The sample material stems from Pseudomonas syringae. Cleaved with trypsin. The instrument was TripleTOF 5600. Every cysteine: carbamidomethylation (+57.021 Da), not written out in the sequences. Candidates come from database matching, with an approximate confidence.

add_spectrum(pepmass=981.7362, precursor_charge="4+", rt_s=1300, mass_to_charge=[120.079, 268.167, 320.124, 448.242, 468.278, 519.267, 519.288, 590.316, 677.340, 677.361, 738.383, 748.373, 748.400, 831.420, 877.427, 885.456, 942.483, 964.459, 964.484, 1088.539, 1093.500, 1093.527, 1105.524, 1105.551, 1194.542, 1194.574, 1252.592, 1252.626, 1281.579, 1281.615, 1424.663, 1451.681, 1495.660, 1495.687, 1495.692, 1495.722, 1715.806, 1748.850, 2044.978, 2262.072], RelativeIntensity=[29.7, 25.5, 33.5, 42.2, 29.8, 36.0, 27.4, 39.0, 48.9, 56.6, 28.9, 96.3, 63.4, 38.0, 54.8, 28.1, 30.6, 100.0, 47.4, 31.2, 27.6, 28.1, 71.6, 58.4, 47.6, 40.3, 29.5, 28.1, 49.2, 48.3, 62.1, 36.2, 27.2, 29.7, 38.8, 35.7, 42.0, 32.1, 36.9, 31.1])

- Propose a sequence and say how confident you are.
  * ILTSHDAFGYFGDAYGVTFLSPLGLSTESEASAADVSK [99%]

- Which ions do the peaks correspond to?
  964.459 (y10); 748.373 (y8); 1105.524 (b10); 1424.663 (b13); 877.427 (y9); 1281.579 (y13); 677.340 (y7); 1194.542 (y12); 448.242 (y4); 590.316 (y6); 831.420 (y17^2+); 2044.978 (b19-18); 1451.681 (y15); 320.124 (internal-FGD); 1748.850 (y18); 1088.539 (b20^2+); 942.483 (b9); 120.079 (Imm-F); 1495.687 (b14); 1252.592 (b11); 738.383 (b7); 885.456 (b8); 1093.500 (y11); 268.167 (internal-PLG)

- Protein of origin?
  Metal ABC transporter substrate-binding protein (GIV53_00490, A0A9Q4A0B7), residues 188 to 225; it is shared, with other genes numbering 5.

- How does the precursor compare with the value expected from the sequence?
  Compared with the calculated m/z (981.7270), the error amounts to +9.4 ppm.